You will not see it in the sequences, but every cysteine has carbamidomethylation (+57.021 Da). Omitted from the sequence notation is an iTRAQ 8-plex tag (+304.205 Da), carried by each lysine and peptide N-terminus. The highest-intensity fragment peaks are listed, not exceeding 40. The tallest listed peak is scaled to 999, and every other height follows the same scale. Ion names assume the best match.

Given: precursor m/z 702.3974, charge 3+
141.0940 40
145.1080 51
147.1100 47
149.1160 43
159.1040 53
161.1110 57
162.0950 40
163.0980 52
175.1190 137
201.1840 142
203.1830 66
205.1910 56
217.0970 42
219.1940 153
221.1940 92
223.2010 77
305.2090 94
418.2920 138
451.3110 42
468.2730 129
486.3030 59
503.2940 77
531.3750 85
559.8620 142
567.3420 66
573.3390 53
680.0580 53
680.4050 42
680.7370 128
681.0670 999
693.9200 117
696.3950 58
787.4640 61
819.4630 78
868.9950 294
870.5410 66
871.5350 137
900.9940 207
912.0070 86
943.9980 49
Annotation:
m/z 175.1190: y1 +R
m/z 486.3030: y4 +PIT
m/z 573.3390: y5 +S
m/z 559.8620: y7 2+ +KL
m/z 819.4630: y12 2+
m/z 468.2730: b1 +Y
m/z 567.3420: b2 +V
m/z 787.4640: y12-CH4SO 2+
m/z 681.0670: precursor-CH4SO 3+
m/z 696.3950: precursor-H2O 3+
Top candidate: YVASM[Oxidation]DKLSPITR - secure
Modifications: oxidation on M5 | Molecular formula: C79[13C]14H157N23[15N]2O27S | Monoisotopic mass: 2104.1812 Da | Intensity explained: 40% | Backbone bonds with an ion: 6 of 12 | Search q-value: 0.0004 | Protein: ATP synthase subunit O, mitochondrial (PTTT1_LOCUS46706, A0A8J9SHL9) | Position in protein: 103-115 | Organism: Phaeodactylum tricornutum | Neutral mass: 2104.170 Da | Order taken from the database: A3-D6, K7-L8, P10-T12

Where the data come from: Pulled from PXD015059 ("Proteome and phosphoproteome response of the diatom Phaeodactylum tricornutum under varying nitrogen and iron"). The sample analysed here came from Phaeodactylum tricornutum. The sample: material: cells. Proteins were proteolysed with trypsin. The mass spectrometer used for acquisition was LTQ Orbitrap Velos.